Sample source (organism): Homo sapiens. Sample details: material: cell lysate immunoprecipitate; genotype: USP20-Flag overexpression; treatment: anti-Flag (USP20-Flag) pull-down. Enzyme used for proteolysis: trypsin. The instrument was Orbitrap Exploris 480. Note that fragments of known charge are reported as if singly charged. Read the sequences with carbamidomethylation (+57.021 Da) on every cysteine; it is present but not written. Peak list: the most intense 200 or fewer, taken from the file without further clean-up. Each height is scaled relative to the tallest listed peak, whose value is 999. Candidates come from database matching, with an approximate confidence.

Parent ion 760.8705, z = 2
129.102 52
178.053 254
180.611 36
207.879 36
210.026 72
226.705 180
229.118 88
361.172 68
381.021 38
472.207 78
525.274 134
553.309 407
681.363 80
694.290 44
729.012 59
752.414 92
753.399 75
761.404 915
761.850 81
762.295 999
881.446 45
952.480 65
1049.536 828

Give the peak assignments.
y5 (553.31), y6 (681.36), y7 (752.41), y8 (881.45), y9 (952.48), y10 (1049.54), y10(2+) (525.27), b2 (229.12), b4 (472.21)

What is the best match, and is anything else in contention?
LDDQPAEAQPPSPR
Confidence in the match: 99%
Runners-up: none

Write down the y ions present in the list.
y5, y6, y7, y8, y9 and y10.

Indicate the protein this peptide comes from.
Ubiquitin carboxyl-terminal hydrolase 20 (USP20, Q9Y2K6), residues 357 to 370.

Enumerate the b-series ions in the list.
b2 and b4.